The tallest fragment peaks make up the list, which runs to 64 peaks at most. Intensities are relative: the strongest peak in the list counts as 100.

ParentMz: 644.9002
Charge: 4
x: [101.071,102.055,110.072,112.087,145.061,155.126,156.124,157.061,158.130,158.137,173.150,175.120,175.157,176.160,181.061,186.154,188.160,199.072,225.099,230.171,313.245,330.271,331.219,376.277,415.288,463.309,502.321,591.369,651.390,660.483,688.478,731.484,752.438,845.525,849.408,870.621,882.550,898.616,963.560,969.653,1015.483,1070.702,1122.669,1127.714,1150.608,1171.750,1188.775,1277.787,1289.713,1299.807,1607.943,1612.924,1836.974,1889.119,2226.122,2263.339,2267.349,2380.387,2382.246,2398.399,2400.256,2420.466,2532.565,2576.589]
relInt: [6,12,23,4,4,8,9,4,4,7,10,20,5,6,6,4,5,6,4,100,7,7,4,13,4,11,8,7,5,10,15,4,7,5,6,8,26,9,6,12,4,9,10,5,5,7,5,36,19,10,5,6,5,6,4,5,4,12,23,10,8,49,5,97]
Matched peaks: 101.071 immonium Q; 230.171 intact tag; 331.219 b1; 376.277 y1; 463.309 y2; 651.390 y4; 660.483 a2; 688.478 b2; 752.438 y5; 870.621 a4; 898.616 b4; 969.653 b5; 1070.702 b6; 1171.750 b7; 1277.787 y8; 1299.807 b8; 1607.943 y11; 1889.119 y14; 2576.589 prec
Sequence: (+229.16)-TK(+229.16)PLATTQPAK(+229.16)TSTSK(+229.16), probability 0.99
Mods: a TMT 6/10/11-plex tag on the N-terminus, a TMT 6/10/11-plex tag on K2, a TMT 6/10/11-plex tag on K11 and a TMT 6/10/11-plex tag on K16 | Chemical formula: C103[13C]16H206N24[15N]4O33 | Theoretical neutral mass: 2575.5720 Da | Precursor error: -0.1 ppm | Cleavages seen: 11 of 15 | Protein: Microtubule-associated protein 4 (MAP4, P27816) | Neutral mass: 2575.572 Da

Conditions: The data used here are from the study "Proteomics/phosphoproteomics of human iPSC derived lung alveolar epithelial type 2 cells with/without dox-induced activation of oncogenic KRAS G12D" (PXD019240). The sample was taken from Homo sapiens. enzyme=trypsin. Measured on Q Exactive HF-X. The software merged each recognised isotope cluster into one peak at charge 1.